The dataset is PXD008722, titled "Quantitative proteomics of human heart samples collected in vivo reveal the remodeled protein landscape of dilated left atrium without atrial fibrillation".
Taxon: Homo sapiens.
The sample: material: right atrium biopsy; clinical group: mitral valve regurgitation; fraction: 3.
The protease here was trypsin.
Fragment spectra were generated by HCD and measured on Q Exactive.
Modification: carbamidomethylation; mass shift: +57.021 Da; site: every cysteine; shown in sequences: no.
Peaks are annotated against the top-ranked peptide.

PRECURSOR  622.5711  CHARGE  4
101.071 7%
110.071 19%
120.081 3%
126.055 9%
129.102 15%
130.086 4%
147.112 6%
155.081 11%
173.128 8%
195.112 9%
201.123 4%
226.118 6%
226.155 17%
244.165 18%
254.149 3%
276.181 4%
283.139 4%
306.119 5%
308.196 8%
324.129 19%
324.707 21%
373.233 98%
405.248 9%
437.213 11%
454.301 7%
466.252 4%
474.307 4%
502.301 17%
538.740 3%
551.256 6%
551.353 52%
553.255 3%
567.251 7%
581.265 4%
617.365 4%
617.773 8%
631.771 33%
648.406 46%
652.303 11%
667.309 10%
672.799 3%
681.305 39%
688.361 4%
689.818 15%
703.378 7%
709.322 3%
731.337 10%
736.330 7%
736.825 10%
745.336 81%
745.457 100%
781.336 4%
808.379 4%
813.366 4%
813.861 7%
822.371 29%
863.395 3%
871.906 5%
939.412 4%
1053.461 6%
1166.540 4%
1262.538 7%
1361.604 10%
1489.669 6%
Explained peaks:
- y1 +K, 147.112
- y2 +P, 244.165
- y4 +PL, 454.301
- y5 +P, 551.353
- y5 2+, 276.181
- y6 +P, 648.406
- y6 2+, 324.707
- y7 +P, 745.457
- y7 2+, 373.233
- b3 +GEH, 324.129
- b4 +L, 437.213
- b5 +N, 551.256
- b6 +T, 652.303
- b10 2+, 567.251
- b11 +E, 1262.538
- b11 2+, 631.771
- b12 +V, 1361.604
- b12 2+, 681.305
- b13 +Q, 1489.669
- b13 2+, 745.336
- b15 2+ +PG, 822.371
- b16 2+ +V, 871.906
- y1-H2O, 129.102
- y1-NH3, 130.086
- y2-H2O, 226.155
- b3-H2O, 306.119
- b13-H2O 2+, 736.330
- b13-NH3 2+, 736.825
- b15-H2O 2+, 813.366
- b15-NH3 2+, 813.861
- b16-NH3 2+, 863.395
- internal PG, 155.081
- internal PP, 195.112
- internal QP, 226.118
- internal PGV, 254.149
- internal QPG, 283.139
- internal PPL, 308.196
- internal PPPL, 405.248
- internal PPPPL, 502.301
- Imm-Q, 101.071
- Imm-H, 110.071
Best hit: GEHLNTEQSHEVQPGVPPPPLPK - 99%
Formula: C110H171N31O35; Monoisotopic mass: 2486.2554 Da; Backbone bonds with an ion: 15 of 22; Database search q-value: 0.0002; Protein's organism: Homo sapiens; Neutral mass: 2486.255 Da